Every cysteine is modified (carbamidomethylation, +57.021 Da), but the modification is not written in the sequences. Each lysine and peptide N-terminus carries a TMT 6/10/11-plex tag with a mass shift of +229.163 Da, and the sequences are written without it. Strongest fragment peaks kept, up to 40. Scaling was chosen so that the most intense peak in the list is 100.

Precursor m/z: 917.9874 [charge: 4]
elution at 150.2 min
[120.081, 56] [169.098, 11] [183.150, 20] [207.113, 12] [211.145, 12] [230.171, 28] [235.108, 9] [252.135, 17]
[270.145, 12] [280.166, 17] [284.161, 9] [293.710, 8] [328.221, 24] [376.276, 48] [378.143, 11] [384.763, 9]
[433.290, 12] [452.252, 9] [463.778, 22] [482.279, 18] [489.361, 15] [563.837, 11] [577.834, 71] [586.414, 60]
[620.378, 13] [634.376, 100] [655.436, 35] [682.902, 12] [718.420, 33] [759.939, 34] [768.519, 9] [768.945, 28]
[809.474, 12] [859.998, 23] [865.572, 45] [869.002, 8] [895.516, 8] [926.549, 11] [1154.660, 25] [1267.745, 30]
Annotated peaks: y_1 +K (376.276); y_2 +L (489.361); y_3 +P (586.414); y_3++ (293.710); y_6++ +PLS[Phospho] (482.279); b_4 (926.549); b_4++ (463.778); b_6 +VE (1154.660); b_6++ (577.834); b_7 +I (1267.745); b_7++ (634.376); b_8++ +P (682.902); b_9++ +A (718.420); b_10++ +T (768.945); b_12++ +VT (869.002); y_4-H3PO4 (655.436); y_4-H3PO4++ (328.221); y_5-H3PO4 (768.519); y_5-H3PO4++ (384.763); y_6-H3PO4 (865.572); y_6-H3PO4++ (433.290); b_10-H2O++ (759.939); b_11-H2O++ (809.474); b_12-H2O++ (859.998); b_13-H2O++ (895.516); int(PA) (169.098); int(IP-CO) (183.150); int(FS-CO) (207.113); int(IP) (211.145); int(FS) (235.108); int(PAT-H2O) (252.135); int(PAT) (270.145); int(PLS[Phospho]) (378.143); immonium F (120.081); cleaved tag (230.171)
Candidate peptides:
1. HKSDVEIPATVTAFSFEDDSAPLS[Phospho]PLK | 99%
Mass error: +5.7 ppm; Backbone bonds with an ion: 11 of 26; From protein: Gamma-adducin (Add3, Q9QYB5); Residues: 400-426; Species: Mus musculus

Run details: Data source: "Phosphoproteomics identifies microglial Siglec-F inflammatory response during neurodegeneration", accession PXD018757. Sample origin: Mus musculus. Experimental condition: method: TMT labelled, phosphopeptide enrichment, LC-MS/MS. Proteins were digested with trypsin. The method of fragmentation was HCD.